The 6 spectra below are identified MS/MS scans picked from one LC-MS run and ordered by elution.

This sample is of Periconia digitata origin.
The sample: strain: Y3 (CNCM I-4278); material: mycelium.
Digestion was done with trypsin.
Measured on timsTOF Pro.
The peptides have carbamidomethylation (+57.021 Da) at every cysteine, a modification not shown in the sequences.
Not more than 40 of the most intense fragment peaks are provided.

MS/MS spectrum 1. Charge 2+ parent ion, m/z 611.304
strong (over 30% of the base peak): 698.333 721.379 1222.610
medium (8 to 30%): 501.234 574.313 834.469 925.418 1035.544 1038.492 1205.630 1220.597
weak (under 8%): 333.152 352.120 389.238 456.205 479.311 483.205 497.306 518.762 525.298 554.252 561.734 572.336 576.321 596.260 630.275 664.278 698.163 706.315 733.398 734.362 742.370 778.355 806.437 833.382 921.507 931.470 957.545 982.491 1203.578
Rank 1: GENSIFGQIEK 0.99
Formula: C53H84N14O19; Intensity explained: 43%; Backbone bonds with an ion: 6 of 10; Organism: Periconia digitata; Measured neutral mass: 1220.593 Da
Fragment annotation:
ion	m/z
y3	389.238
y5	574.313
y6	721.379
y7	834.469
y8	921.507
y9	1035.544
b5	501.234
b8	833.382
internal FGQ	333.152

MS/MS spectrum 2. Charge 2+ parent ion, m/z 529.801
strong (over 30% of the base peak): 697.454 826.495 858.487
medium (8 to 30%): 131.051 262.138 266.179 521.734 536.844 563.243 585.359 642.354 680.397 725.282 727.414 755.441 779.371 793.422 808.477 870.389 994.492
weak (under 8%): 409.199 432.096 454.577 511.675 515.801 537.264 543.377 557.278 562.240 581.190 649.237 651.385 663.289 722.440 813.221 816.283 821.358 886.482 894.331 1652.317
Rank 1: TMEGPGILIK 0.85; another sequence or form 0.15
Formula: C47H83N11O14S; Intensity explained: 24%; Backbone bonds with an ion: 3 of 9; Organism: Periconia digitata; Measured neutral mass: 1057.587 Da
Fragment annotation:
ion	m/z
y5	543.377
y7	697.454
y8	826.495
y8-18	808.477

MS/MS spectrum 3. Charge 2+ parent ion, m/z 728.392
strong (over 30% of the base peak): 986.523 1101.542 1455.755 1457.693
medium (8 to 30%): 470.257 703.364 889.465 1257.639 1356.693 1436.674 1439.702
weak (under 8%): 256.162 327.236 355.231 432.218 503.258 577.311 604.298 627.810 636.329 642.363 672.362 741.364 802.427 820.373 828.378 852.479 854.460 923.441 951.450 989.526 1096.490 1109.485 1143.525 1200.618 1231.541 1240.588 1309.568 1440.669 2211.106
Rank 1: VVGVDPSVVTAADAR 0.99
Formula: C62H106N18O22; Intensity explained: 50%; Backbone bonds with an ion: 11 of 14; Organism: Periconia digitata; Measured neutral mass: 1454.769 Da
Fragment annotation:
ion	m/z
y4	432.218
y5	503.258
y6	604.298
y7	703.364
y8	802.427
y9	889.465
y10	986.523
y11	1101.542
y12	1200.618
y13	1257.639
y14	1356.693
b3	256.162
b4	355.231
b5	470.257
b9	852.479
y13-17	1240.588
b7-18	636.329
a4	327.236

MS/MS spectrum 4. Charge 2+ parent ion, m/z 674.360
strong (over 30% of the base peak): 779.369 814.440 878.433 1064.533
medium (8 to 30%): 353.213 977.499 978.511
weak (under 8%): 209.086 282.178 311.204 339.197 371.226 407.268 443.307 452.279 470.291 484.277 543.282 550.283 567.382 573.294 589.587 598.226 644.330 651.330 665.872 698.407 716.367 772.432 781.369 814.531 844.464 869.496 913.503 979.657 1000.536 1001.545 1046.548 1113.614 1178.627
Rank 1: GLISVVETM[Oxidation]NLR 0.90
Formula: C57H102N16O19S; Intensity explained: 70%; Backbone bonds with an ion: 5 of 11; Organism: Periconia digitata; Measured neutral mass: 1346.705 Da
Fragment annotation:
ion	m/z
y6	779.369
y7	878.433
y8	977.499
y9	1064.533
b4	371.226
b5	470.291
b7	698.407
y7-64	814.440
y8-64	913.503
y9-64	1000.536
y10-64	1113.614
b4-18	353.213
b5-18	452.279
y9-64 13C	1001.545

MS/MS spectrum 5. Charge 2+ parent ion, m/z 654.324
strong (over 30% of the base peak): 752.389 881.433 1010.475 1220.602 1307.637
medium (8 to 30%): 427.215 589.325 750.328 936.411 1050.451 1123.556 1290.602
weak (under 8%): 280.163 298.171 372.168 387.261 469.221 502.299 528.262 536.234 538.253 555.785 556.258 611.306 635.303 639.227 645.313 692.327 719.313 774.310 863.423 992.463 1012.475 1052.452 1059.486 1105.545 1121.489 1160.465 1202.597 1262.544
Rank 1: SPLEEYSDVLR 0.99
Formula: C57H90N14O21; Intensity explained: 79%; Backbone bonds with an ion: 7 of 10; Organism: Periconia digitata; Measured neutral mass: 1306.633 Da
Fragment annotation:
ion	m/z
y4	502.299
y5	589.325
y6	752.389
y7	881.433
y8	1010.475
y9	1123.556
y10	1220.602
b3	298.171
b4	427.215
b5	556.258
b6	719.313
y7-18	863.423
y8-18	992.463
y9-18	1105.545
y10-18	1202.597
b3-18	280.163
b5-18	538.253
a5	528.262
parent-18^2	645.313
parent	1307.637

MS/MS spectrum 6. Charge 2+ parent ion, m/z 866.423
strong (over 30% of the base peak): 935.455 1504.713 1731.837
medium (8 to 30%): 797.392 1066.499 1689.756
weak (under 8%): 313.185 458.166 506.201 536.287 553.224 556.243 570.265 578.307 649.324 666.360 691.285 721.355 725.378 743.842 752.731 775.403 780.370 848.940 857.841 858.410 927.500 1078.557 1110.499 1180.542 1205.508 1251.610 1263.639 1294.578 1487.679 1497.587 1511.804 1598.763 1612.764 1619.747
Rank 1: LNPLNNMPFDLSNSR 0.90
Formula: C74H118N22O24S; Intensity explained: 72%; Backbone bonds with an ion: 5 of 14; Organism: Periconia digitata; Measured neutral mass: 1730.831 Da
Fragment annotation:
ion	m/z
y8	935.455
y9	1066.499
y10	1180.542
y11	1294.578
y13	1504.713
b6	666.360
b7	797.392
y13-17	1487.679
b6-17	649.324
b7-17	780.370
b11-18	1251.610
parent	1731.837
internal PLNNM	570.265